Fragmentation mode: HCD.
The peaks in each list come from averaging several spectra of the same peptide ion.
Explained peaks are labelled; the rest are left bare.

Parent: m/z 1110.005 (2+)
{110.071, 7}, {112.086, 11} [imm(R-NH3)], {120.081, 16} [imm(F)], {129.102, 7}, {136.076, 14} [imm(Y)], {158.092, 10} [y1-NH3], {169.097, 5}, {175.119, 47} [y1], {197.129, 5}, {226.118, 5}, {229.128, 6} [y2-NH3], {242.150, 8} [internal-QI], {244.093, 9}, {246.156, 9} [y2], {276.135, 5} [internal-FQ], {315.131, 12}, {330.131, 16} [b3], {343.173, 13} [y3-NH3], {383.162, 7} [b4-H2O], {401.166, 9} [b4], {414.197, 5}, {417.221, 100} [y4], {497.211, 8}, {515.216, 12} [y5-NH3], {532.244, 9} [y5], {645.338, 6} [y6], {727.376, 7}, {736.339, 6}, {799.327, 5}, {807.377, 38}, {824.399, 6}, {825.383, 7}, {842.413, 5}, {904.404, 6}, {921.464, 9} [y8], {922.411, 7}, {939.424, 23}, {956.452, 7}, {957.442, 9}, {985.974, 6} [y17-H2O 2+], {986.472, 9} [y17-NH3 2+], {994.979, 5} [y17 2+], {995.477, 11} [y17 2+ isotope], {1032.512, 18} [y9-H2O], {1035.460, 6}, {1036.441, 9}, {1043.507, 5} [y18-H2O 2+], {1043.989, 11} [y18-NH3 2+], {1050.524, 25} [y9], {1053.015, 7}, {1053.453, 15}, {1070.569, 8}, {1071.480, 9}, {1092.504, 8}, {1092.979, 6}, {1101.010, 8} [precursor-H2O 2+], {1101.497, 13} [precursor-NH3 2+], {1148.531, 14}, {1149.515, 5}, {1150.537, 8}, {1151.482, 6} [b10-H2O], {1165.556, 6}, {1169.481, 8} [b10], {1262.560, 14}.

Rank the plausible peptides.
1. DDVAFQIINDELYLDGNAR with a potassium ion in place of a proton (+37.956 Da); the site is not settled, probability 99%

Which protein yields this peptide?
Glutamate decarboxylase alpha (gadA, P69908), residues 39 to 57 (shared; other genes: 1).